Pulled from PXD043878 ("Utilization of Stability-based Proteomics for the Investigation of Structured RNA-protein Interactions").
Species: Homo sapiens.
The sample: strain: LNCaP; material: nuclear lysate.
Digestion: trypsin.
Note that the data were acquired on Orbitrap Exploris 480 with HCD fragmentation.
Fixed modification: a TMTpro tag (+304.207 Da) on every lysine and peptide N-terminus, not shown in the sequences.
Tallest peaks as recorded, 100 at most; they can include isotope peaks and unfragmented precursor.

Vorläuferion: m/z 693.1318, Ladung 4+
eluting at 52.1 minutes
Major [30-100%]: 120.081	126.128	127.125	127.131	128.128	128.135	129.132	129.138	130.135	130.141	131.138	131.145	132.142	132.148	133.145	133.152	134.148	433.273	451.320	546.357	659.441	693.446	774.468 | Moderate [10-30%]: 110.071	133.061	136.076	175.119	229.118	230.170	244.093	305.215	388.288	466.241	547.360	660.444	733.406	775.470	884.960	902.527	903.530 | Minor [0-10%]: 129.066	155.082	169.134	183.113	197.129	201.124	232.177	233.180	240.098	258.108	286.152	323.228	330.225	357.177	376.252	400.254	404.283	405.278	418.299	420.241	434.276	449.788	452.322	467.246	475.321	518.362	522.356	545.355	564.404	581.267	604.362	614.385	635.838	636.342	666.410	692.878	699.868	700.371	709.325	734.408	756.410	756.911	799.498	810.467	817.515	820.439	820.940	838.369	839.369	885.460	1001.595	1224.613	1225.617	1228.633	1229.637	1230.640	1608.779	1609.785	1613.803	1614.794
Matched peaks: 126.128 [tag reporter] | 127.125 [tag reporter] | 127.131 [tag reporter] | 128.128 [tag reporter] | 128.135 [tag reporter] | 129.132 [tag reporter] | 129.138 [tag reporter] | 130.135 [tag reporter] | 130.141 [tag reporter] | 131.138 [tag reporter] | 131.145 [tag reporter] | 132.142 [tag reporter] | 132.148 [tag reporter] | 133.145 [tag reporter] | 133.152 [tag reporter] | 134.148 [tag reporter] | 136.076 [imm. Y] | 175.119 [y1] | 201.124 [internal LD-28] | 229.118 [internal LD] | 240.098 [internal EQ-18] | 244.093 [internal DQ] | 258.108 [internal EQ] | 286.152 [y2-17] | 305.215 [intact tag] | 357.177 [internal LDQ] | 405.278 [a1] | 433.273 [b1] | 434.276 [b1+i] | 466.241 [y3] | 467.246 [y3+i] | 518.362 [a2] | 546.357 [b2] | 547.360 [b2+i] | 581.267 [y4] | 635.838 [y7^2] | 636.342 [y7^2+i] | 659.441 [b3] | 660.444 [b3+i] | 699.868 [y8^2] | 700.371 [y8^2+i] | 709.325 [y5] | 756.410 [y9^2] | 756.911 [y9^2+i] | 774.468 [b4] | 775.470 [b4+i] | 820.439 [y10^2] | 820.940 [y10^2+i] | 838.369 [y6] | 839.369 [y6+i] | 884.960 [y11^2] | 885.460 [y11^2+i] | 902.527 [b5] | 903.530 [b5+i] | 1001.595 [b6]
Match: QLLDQVEQIQKEQDYQR
Confidence: 99%
PTMs: only the fixed ones; Chemical formula: C108[13C]14H199N29[15N]4O39; Bond coverage: 15 of 16; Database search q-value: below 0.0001; Protein's organism: Homo sapiens; Neutral mass: 2768.498 Da